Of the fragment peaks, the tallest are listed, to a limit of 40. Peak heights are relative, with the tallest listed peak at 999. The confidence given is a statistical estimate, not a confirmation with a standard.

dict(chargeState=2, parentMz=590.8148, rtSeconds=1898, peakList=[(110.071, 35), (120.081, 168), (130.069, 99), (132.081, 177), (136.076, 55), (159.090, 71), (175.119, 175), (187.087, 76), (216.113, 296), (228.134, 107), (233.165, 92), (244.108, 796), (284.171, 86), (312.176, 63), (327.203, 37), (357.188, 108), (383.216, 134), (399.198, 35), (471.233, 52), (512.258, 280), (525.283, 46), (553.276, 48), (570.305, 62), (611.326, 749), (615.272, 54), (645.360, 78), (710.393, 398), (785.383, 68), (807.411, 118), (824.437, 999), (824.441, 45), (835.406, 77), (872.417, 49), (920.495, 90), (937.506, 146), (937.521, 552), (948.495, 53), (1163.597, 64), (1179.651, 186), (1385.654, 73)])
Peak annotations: immonium H at 110.071, immonium W at 159.090, y1 at 175.119, a2 at 216.113, internal LN at 228.134, b2 at 244.108, y2 at 312.176, internal LNV at 327.203, b3 at 357.188, y3 at 383.216, b4 at 471.233, y4 at 512.258, b5-NH3 at 553.276, b5 at 570.305, y5 at 611.326, y6 at 710.393, y7-NH3 at 807.411, y7 at 824.437, y8-NH3 at 920.495, y8 at 937.521
Candidate: GWLNVVEAHR
Posterior probability: 99%
Close rivals: none close
PTMs: none | Elemental formula: C53H81N17O14 | Theoretical neutral mass: 1179.6149 Da | Precursor mass error: +0.1 ppm | Intensity explained: 75% | Measured neutral mass: 1179.615 Da

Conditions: Digested with trypsin.